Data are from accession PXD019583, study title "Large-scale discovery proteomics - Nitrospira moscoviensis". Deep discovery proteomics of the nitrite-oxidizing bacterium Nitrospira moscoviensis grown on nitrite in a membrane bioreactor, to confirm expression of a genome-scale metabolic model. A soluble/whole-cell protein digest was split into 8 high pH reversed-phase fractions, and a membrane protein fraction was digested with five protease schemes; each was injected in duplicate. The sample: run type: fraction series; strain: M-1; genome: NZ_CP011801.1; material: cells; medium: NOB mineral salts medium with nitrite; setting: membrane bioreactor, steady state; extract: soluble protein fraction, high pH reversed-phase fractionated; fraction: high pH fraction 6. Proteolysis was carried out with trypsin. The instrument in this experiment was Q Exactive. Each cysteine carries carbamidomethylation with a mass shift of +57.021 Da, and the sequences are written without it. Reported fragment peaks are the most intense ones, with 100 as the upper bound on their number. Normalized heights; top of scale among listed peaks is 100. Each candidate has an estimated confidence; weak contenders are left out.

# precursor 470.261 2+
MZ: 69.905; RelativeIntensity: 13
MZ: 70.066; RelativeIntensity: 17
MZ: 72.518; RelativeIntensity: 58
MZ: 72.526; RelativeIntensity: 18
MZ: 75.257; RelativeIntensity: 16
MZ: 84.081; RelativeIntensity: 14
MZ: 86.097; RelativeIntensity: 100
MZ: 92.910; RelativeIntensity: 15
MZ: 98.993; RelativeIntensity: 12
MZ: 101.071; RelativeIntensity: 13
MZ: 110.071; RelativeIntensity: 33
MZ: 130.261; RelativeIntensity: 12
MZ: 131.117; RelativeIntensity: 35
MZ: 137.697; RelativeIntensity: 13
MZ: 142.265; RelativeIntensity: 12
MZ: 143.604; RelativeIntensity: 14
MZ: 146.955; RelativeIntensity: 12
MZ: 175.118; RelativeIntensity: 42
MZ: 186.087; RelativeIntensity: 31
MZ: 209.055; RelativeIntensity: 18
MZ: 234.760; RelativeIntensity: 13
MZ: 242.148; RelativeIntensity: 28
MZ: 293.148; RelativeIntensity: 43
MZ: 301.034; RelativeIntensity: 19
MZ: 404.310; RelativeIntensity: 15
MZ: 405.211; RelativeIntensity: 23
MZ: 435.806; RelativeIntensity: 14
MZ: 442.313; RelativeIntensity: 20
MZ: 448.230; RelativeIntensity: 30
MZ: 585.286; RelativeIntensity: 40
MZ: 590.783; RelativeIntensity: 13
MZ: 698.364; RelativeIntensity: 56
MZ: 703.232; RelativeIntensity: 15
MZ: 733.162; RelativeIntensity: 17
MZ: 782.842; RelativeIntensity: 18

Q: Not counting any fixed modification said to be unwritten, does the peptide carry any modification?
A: None to report.

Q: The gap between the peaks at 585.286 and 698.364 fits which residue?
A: The residue mass of leucine or isoleucine (L/I) is 113.084, which matches the gap of 113.078.

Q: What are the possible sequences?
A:
#1 LQLHAMAR: secure, 98%

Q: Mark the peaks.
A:
175.12 y1
448.23 y4
585.29 y5
293.15 y5^2
698.36 y6
242.15 b2
405.21 y7-NH3^2
86.10 Imm-L/I
101.07 Imm-Q
110.07 Imm-H

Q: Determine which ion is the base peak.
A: m/z 86.097 corresponds to Imm-L/I, i.e. the immonium ion of leucine or isoleucine.

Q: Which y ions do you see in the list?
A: y1, y4, y5 and y6.

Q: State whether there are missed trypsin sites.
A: Count: 0.